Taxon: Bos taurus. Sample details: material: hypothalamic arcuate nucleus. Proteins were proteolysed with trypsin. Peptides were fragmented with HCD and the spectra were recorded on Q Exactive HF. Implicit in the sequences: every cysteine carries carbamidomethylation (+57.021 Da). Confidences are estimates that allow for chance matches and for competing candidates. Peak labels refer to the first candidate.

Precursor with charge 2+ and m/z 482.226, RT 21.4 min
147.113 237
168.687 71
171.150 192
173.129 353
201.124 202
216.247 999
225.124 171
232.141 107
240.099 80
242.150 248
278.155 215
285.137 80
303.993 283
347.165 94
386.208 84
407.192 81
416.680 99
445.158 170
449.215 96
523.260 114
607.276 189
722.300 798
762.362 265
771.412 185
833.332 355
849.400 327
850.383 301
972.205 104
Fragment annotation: [(147.113, "y1 +K"), (278.155, "y2 +M"), (407.192, "y3 +E"), (607.276, "y5 +AE"), (722.300, "y6 +D"), (242.150, "b2 +LQ"), (833.332, "y7-NH3"), (416.680, "y7-H2O^2"), (225.124, "b2-NH3"), (445.158, "DAEE internal")]
What it could be:
1) LQDAEEMK [very strong]
Mods: none
Chemical formula: C39H66N10O16S
Matched intensity: 39%
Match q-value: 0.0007
Organism: Bos taurus
Order not fixed by the main ion series: L1-Q2, A4-E5